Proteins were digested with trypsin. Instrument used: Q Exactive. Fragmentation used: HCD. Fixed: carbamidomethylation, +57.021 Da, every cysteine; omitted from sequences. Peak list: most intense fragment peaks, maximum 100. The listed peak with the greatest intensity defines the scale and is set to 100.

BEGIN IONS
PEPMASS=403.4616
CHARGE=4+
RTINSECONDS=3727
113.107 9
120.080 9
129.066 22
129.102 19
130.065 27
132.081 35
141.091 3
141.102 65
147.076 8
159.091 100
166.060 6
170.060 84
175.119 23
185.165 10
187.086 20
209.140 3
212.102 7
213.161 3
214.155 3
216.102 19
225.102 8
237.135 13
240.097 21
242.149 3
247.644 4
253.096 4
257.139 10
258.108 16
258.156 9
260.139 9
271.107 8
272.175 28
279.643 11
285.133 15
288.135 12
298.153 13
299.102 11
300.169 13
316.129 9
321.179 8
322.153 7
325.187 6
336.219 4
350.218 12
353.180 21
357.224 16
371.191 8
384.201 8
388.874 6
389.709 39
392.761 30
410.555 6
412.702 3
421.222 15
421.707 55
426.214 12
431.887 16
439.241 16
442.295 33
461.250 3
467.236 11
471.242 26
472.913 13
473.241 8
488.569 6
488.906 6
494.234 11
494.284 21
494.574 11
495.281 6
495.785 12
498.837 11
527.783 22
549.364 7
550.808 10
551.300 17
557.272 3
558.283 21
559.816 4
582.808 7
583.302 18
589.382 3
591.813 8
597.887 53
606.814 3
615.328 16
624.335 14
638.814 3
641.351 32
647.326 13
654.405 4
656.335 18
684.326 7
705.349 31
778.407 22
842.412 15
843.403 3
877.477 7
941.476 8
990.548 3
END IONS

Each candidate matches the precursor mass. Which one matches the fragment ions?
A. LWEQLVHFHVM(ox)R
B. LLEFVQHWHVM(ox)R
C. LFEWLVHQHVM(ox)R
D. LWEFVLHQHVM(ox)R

Choice A, LWEQLVHFHVM(ox)R. Ion types: b and y; matched: 16 for A, 5 for B, 5 for C and 8 for D.

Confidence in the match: 99%
What each peak is: {"immonium F": 120.080, "immonium W": 159.091, "y1": 175.119, "y4-CH4SO++": 247.644, "y2-CH4SO": 258.156, "a2": 272.175, "y4++": 279.643, "b2": 300.169, "y5-CH4SO++": 321.179, "y2": 322.153, "internal-LVH": 350.218, "y5++": 353.180, "y3-CH4SO": 357.224, "internal-EQL": 371.191, "internal-VHF": 384.201, "y6-CH4SO++": 389.709, "y3": 421.222, "y6++": 421.707, "y7-CH4SO++": 439.241, "y7++": 471.242, "y4-CH4SO": 494.284, "y8-CH4SO++": 495.785, "y8++": 527.783, "b4": 557.272, "y4": 558.283, "y9-CH4SO++": 559.816, "y9-NH3++": 583.302, "y9++": 591.813, "y10-CH4SO++": 624.335, "y5-CH4SO": 641.351, "y10-H2O++": 647.326, "y10++": 656.335, "y5": 705.349, "y6-CH4SO": 778.407, "y6": 842.412, "y7-CH4SO": 877.477, "y7": 941.476}